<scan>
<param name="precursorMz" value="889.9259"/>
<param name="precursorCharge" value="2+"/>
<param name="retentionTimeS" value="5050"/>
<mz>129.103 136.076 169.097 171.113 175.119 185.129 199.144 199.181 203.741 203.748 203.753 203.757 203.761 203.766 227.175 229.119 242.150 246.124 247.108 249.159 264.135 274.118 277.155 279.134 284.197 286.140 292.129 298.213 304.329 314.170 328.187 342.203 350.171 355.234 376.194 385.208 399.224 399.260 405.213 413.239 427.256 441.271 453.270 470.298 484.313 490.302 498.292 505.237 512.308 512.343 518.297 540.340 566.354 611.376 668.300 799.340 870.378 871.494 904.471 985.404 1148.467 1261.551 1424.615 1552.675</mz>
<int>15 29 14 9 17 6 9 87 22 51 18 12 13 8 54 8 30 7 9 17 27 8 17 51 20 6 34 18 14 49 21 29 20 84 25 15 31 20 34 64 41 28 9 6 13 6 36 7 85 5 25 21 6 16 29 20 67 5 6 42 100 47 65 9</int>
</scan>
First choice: LIQYIYDAMYENSR [99%]
Mods: none
Formula: C80H119N19O25S
Bond coverage: 11 of 13
Identified fragments: 136.076 (immonium Y); 175.119 (y1); 199.181 (a2); 227.175 (b2); 242.150 (internal-IQ); 249.159 (internal-YI-CO); 264.135 (internal-QY-CO); 277.155 (internal-YI); 292.129 (internal-QY); 355.234 (b3); 376.194 (y3); 405.213 (internal-IQY); 490.302 (a4); 505.237 (y4); 518.297 (b4); 668.300 (y5); 799.340 (y6); 870.378 (y7); 985.404 (y8); 1148.467 (y9); 1261.551 (y10); 1424.615 (y11); 1552.675 (y12)

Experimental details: Peptides were generated by digestion with trypsin. The spectra were recorded on Q Exactive.